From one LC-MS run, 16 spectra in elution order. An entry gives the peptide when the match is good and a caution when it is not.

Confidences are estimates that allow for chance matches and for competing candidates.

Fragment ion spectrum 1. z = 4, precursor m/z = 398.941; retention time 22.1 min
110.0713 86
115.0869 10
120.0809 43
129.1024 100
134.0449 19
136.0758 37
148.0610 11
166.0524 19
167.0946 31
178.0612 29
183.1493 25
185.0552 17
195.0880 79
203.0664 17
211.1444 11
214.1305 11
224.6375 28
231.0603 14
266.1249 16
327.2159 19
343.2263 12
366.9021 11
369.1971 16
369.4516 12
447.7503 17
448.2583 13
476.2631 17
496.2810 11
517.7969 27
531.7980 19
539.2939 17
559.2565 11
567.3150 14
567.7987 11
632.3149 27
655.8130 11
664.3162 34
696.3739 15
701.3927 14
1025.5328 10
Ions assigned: 166.0524 (y1), 559.2565 (y9^2), 664.3162 (y11^2), 266.1249 (b3), 476.2631 (b5), 632.3149 (y11-CH4SO^2), 655.8130 (y11-NH3^2), 110.0713 (Imm-H)
Peptide call: AGHPLAQNERCLHM(ox) (confidence 60%)
Neutral mass: 1591.735 Da

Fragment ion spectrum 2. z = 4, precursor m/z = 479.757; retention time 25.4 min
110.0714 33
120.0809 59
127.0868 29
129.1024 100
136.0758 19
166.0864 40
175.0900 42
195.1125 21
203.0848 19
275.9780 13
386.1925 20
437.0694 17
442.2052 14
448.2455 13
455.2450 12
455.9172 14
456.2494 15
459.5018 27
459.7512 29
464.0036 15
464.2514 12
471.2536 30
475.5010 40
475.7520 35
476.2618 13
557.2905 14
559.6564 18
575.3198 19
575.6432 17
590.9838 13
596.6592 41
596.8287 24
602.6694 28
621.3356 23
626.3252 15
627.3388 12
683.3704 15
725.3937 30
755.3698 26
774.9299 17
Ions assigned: 166.0864 (y1), 557.2905 (y9^2), 621.3356 (y10^2), 683.3704 (b12^2), 455.9172 (b12^3), 475.5010 (prec-NH3^4), 476.2618 (internal RGYV), 120.0809 (Imm-F), 136.0758 (Imm-Y), 456.2494 (b12^3 M+1), 475.7520 (prec-NH3^4 M+1)
Peptide call: KAM(ox)QSLKSRGYVKEQF (confidence 90%)
Modifications: oxidation on M3; Share of listed intensity explained: 29%; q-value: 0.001; Neutral mass: 1914.999 Da

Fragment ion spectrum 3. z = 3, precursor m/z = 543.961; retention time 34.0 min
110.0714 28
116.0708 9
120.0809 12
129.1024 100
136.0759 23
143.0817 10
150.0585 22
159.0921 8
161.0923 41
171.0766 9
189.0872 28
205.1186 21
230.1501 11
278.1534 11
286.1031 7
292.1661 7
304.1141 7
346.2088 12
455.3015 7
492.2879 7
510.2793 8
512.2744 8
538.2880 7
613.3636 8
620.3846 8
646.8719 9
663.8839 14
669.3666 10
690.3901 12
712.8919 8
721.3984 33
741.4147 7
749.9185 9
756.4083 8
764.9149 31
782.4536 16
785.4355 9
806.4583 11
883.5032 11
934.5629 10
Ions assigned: 150.0585 (y1), 278.1534 (y2), 492.2879 (y4), 620.3846 (y5), 806.4583 (y6), 934.5629 (y7), 613.3636 (y9^2), 663.8839 (y10^2), 721.3984 (y11^2), 764.9149 (y12^2), 510.2793 (y12^3), 189.0872 (b2), 304.1141 (b3), 712.8919 (y11-NH3^2), 756.4083 (y12-NH3^2), 171.0766 (b2-H2O), 286.1031 (b3-H2O), 161.0923 (a2), 538.2880 (prec-NH3^3), 230.1501 (internal TK), 292.1661 (internal YK), 136.0759 (Imm-Y), 159.0921 (Imm-W)
Peptide call: TSDTYKKWKLTKM (confidence 99%)
Modifications: none; Share of listed intensity explained: 53%; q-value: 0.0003; Neutral mass: 1628.861 Da

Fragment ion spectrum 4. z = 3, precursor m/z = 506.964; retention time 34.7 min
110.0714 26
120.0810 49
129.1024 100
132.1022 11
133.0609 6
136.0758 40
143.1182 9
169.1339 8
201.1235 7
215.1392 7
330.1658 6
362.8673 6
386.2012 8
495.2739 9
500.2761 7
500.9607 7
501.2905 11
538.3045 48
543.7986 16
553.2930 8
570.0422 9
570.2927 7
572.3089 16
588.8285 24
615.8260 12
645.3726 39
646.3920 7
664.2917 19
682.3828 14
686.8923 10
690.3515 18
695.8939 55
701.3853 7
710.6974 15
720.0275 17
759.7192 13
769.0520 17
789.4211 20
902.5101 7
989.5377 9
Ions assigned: 538.3045 (y10^2), 588.8285 (y11^2), 645.3726 (y12^2), 695.8939 (y13^2), 686.8923 (y13-H2O^2), 500.9607 (prec-H2O^3), 501.2905 (prec-NH3^3), 136.0758 (Imm-Y)
Peptide call: KTLTPISAAYARAR (confidence 90%)
Modifications: none; Share of listed intensity explained: 32%; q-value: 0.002; Neutral mass: 1517.870 Da
Probable second peptide in the scan: KQEYDESGPSIVHRKCF/4 at m/z 506.50, with 386.2012 (b3), 553.2930 (y4), 664.2917 (b5), 690.3515 (y5), 789.4211 (y6), 989.5377 (y8)

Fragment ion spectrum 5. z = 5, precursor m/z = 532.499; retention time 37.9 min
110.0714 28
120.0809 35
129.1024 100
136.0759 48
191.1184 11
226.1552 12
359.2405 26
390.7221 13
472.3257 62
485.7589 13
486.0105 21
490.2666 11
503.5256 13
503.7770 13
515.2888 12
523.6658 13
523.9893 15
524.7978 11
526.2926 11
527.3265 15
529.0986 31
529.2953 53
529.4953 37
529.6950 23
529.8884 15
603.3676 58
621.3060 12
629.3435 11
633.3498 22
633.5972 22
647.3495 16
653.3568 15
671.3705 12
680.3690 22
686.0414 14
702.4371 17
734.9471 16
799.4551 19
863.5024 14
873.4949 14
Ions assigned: 359.2405 (y3), 472.3257 (y4), 603.3676 (y5), 702.4371 (y6), 873.4949 (y8), 799.4551 (y14^2), 686.0414 (b18^3), 390.7221 (b7-NH3^2), 529.0986 (prec-NH3^5), 490.2666 (internal YTPK), 110.0714 (Imm-H), 136.0759 (Imm-Y), 529.2953 (prec-NH3^5 M+1), 529.4953 (prec-NH3^5 M+2), 529.6950 (prec-NH3^5 M+3)
Peptide call: KLRAAEQYTPKAKYHGNVMLLRA (confidence 90%)
Modifications: none; Share of listed intensity explained: 49%; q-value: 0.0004; Neutral mass: 2657.459 Da

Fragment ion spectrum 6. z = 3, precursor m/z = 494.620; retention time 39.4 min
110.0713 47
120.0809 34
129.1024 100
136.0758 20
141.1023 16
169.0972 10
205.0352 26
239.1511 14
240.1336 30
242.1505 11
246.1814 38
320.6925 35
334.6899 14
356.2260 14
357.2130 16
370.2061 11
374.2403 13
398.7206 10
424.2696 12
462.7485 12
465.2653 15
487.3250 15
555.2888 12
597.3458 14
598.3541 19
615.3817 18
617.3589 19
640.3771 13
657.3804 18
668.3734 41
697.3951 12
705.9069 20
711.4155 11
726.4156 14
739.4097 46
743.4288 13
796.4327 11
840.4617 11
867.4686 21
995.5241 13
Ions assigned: 246.1814 (y2), 374.2403 (y3), 487.3250 (y4), 615.3817 (y5), 657.3804 (y11^2), 705.9069 (y12^2), 169.0972 (b2), 555.2888 (b5), 668.3734 (b6), 334.6899 (b6^2), 739.4097 (b7), 370.2061 (b7^2), 867.4686 (b8), 995.5241 (b9), 357.2130 (y3-NH3), 598.3541 (y5-NH3), 726.4156 (y6-NH3), 697.3951 (y12-NH3^2), 141.1023 (a2), 242.1505 (a3), 640.3771 (a6), 711.4155 (a7)
Peptide call: APTRELAQQIQKV (confidence 99%)
Modifications: none; Share of listed intensity explained: 48%; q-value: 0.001; Neutral mass: 1480.838 Da

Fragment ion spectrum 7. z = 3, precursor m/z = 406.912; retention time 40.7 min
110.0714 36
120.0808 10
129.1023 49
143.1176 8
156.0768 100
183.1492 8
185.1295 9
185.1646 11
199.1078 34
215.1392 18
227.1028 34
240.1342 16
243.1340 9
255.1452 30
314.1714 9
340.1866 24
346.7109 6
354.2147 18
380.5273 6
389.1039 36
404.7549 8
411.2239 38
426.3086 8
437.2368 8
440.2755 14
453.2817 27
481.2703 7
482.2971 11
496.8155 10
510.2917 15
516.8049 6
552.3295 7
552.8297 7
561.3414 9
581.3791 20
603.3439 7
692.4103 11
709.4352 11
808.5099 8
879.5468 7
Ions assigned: 156.0768 (y1), 255.1452 (y2), 354.2147 (y3), 453.2817 (y4), 581.3791 (y5), 709.4352 (y6), 808.5099 (y7), 404.7549 (y7^2), 879.5468 (y8), 440.2755 (y8^2), 496.8155 (y9^2), 561.3414 (y10^2), 227.1028 (b2), 340.1866 (b3), 411.2239 (b4), 510.2917 (b5), 692.4103 (y6-NH3), 346.7109 (y6-NH3^2), 552.3295 (y10-H2O^2), 552.8297 (y10-NH3^2), 199.1078 (a2), 482.2971 (a5), 185.1295 (internal LA), 215.1392 (internal EL-CO), 243.1340 (internal EL), 314.1714 (internal ELA), 426.3086 (internal KVVV), 110.0714 (Imm-H)
Peptide call: PELAVQKVVVH (confidence 99%)
Modifications: none; Share of listed intensity explained: 76%; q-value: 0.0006; Neutral mass: 1217.714 Da

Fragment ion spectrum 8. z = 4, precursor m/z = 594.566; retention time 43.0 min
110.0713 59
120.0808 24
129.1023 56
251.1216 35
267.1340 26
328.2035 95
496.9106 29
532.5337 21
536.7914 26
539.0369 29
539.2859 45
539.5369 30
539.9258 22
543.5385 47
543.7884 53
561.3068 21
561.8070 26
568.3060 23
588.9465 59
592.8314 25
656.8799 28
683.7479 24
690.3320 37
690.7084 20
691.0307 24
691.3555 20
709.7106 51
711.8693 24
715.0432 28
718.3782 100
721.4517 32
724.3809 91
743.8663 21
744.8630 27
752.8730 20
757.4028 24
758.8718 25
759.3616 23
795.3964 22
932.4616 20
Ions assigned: 795.3964 (y7), 932.4616 (y8), 328.2035 (b5^2), 592.8314 (b9^2), 656.8799 (b10^2), 690.7084 (b16^3), 724.3809 (b17^3), 757.4028 (b18^3), 758.8718 (y13-H2O^2), 110.0713 (Imm-H), 120.0808 (Imm-F)
Peptide call: RRKVDWLTEKMHARDFTVS (confidence 90%)
Modifications: none; Share of listed intensity explained: 31%; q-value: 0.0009; Neutral mass: 2374.235 Da

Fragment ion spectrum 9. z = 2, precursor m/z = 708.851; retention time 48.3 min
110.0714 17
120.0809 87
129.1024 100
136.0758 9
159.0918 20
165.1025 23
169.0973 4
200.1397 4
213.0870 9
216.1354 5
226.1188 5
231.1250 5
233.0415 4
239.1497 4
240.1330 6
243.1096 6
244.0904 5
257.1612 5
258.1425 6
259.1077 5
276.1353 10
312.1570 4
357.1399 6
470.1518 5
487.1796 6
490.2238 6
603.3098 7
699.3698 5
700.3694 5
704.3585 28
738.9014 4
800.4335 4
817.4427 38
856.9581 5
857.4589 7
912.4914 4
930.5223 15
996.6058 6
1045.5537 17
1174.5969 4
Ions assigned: 490.2238 (y4), 603.3098 (y5), 704.3585 (y6), 817.4427 (y7), 930.5223 (y8), 1045.5537 (y9), 1174.5969 (y10), 243.1096 (b3), 487.1796 (b5), 470.1518 (b5-NH3)
Peptide call: AGNEDIITLRAED (confidence 99%)
Modifications: none; Share of listed intensity explained: 25%; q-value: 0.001; Neutral mass: 1415.687 Da

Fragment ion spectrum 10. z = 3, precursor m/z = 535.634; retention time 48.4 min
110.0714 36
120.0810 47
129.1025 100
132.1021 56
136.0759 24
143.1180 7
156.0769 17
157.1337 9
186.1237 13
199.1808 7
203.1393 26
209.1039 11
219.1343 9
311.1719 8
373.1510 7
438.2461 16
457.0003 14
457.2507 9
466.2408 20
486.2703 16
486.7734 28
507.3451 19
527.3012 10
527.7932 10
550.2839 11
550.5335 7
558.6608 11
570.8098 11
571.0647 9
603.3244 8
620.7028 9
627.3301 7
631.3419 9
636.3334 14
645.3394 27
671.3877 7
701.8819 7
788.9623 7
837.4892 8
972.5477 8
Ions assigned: 132.1021 (y1), 203.1393 (y2), 486.2703 (b6), 671.3877 (b8), 972.5477 (b11), 486.7734 (b11^2), 645.3394 (b14^2), 701.8819 (b15^2), 636.3334 (b14-H2O^2)
Peptide call: SGKGGVGKSTISTELAL (confidence 90%)
Modifications: none; Share of listed intensity explained: 28%; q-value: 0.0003; Neutral mass: 1603.880 Da

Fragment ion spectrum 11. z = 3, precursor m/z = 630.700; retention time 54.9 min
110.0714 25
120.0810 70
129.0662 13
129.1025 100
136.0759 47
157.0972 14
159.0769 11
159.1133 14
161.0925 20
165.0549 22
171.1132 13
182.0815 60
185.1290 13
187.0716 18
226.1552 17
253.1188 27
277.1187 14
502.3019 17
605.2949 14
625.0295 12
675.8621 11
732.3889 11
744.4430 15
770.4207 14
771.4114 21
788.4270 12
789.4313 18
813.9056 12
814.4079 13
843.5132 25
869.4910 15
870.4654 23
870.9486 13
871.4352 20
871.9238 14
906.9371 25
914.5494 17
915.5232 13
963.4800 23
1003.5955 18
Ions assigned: 161.0925 (y2), 1003.5955 (y9), 502.3019 (y9^2), 788.4270 (b7), 744.4430 (y14-NH3^2), 770.4207 (b7-H2O), 771.4114 (b7-NH3), 869.4910 (b8-H2O), 870.4654 (b8-NH3), 625.0295 (prec-NH3^3), 120.0810 (Imm-F), 136.0759 (Imm-Y)
Peptide call: QEKALFAVPKNYKLVAA (confidence 60%)
Neutral mass: 1889.078 Da

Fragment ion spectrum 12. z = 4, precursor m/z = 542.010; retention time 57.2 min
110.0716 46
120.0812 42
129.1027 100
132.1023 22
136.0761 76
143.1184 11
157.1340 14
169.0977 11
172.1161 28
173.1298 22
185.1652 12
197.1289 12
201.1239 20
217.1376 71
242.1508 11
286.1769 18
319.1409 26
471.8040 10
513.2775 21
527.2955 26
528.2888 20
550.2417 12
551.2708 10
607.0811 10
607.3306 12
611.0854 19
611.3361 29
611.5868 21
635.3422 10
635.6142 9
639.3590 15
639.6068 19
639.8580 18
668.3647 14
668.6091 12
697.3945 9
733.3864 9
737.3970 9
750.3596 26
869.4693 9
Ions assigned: 319.1409 (y2), 550.2417 (y4), 750.3596 (y6), 217.1376 (a2), 110.0716 (Imm-H), 136.0761 (Imm-Y)
Peptide call: MIQLDQHEGSYLSICKHY (confidence 60%)
Neutral mass: 2164.011 Da

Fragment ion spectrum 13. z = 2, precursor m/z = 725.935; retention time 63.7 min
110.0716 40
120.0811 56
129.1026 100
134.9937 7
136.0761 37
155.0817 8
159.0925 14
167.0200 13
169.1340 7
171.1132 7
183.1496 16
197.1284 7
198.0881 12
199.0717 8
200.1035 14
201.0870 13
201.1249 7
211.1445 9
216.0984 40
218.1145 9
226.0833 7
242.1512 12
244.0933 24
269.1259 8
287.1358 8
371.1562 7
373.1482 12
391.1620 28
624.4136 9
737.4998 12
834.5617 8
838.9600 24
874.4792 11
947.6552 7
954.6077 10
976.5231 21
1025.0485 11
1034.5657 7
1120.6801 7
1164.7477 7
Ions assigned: 218.1145 (y2), 954.6077 (y9), 1164.7477 (y11), 216.0984 (b2), 287.1358 (b3), 1120.6801 (b11), 200.1035 (y2-H2O), 201.0870 (y2-NH3), 198.0881 (b2-H2O), 199.0717 (b2-NH3), 269.1259 (b3-H2O)
Peptide call: NTAPLPVKSIVLQA (confidence 90%)
Modifications: none; Share of listed intensity explained: 21%; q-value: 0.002; Neutral mass: 1449.855 Da

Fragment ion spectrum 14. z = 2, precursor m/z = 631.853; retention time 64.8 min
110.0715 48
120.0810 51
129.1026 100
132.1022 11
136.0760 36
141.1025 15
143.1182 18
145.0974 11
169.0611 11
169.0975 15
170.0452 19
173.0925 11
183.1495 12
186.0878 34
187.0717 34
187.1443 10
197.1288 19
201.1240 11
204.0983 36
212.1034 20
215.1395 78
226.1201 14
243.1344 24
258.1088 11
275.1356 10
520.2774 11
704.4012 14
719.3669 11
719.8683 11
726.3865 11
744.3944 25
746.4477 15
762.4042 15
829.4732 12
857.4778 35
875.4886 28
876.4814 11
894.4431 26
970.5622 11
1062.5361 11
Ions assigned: 204.0983 (y2), 275.1356 (y3), 243.1344 (b2), 762.4042 (b6), 875.4886 (b7), 186.0878 (y2-H2O), 187.0717 (y2-NH3), 258.1088 (y3-NH3), 744.3944 (b6-H2O), 857.4778 (b7-H2O), 970.5622 (b8-H2O), 215.1395 (a2), 520.2774 (internal LDKY), 136.0760 (Imm-Y)
Peptide call: ELLDKYLIANA (confidence 99%)
Modifications: none; Share of listed intensity explained: 43%; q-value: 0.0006; Neutral mass: 1261.691 Da

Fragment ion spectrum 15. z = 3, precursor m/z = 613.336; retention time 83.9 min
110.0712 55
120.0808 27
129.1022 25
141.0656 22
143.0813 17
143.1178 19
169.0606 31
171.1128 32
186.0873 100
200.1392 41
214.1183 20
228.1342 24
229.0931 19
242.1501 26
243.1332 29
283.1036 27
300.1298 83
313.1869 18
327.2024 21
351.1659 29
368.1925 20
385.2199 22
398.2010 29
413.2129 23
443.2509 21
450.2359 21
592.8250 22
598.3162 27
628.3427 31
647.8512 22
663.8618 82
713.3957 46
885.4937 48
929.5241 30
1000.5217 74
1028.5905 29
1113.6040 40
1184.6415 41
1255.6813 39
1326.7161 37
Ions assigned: 398.2010 (y3), 885.4937 (y7), 443.2509 (y7^2), 1000.5217 (y8), 1113.6040 (y9), 1184.6415 (y10), 592.8250 (y10^2), 1255.6813 (y11), 628.3427 (y11^2), 1326.7161 (y12), 663.8618 (y12^2), 713.3957 (y13^2), 186.0873 (b2), 300.1298 (b3), 413.2129 (b4), 243.1332 (y2-H2O), 169.0606 (b2-NH3), 283.1036 (b3-NH3), 385.2199 (a4), 143.0813 (internal AA), 143.1178 (internal VA-CO), 171.1128 (internal VA), 200.1392 (internal NL-CO), 214.1183 (internal AAA), 228.1342 (internal NL), 229.0931 (internal NN), 242.1501 (internal VAA), 313.1869 (internal VAAA), 327.2024 (internal NLV), 110.0712 (Imm-H), 120.0808 (Imm-F)
Peptide call: ANNLVAAAIDARIFHEL (confidence 99%)
Modifications: none; Share of listed intensity explained: 84%; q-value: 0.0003; Neutral mass: 1836.986 Da

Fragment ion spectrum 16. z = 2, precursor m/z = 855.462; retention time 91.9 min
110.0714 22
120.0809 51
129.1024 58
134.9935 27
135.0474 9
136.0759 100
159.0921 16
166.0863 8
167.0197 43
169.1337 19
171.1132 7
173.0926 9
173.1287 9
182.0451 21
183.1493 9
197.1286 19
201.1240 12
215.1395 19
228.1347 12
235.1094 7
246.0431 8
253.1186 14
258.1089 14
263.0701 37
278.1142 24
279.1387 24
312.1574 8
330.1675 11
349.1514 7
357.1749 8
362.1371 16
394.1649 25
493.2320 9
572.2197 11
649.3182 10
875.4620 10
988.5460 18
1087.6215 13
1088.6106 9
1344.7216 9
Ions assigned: 166.0863 (y1), 253.1186 (y2), 173.0926 (b2), 875.4620 (b9), 988.5460 (b10), 1087.6215 (b11), 1344.7216 (b13), 235.1094 (y2-H2O), 120.0809 (Imm-F)
Peptide call: TAEKLGFAGLVQEISF (confidence 90%)
Modifications: none; Share of listed intensity explained: 18%; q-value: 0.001; Neutral mass: 1708.909 Da
Probable second peptide in the scan: GGYADGESFLGYVDM(ox)L/2 at m/z 855.37, with 278.1142 (b3), 279.1387 (y2), 349.1514 (b4), 394.1649 (y3), 493.2320 (y4)

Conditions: Species in the dataset: Escherichia coli and Homo sapiens. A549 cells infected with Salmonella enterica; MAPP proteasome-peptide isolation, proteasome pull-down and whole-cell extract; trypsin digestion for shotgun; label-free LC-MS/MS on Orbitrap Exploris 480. The sample: strain: A549; material: cells. Undigested sample; no protease applied. Mass spectrometer: Orbitrap Exploris 480. Fragmentation method: HCD.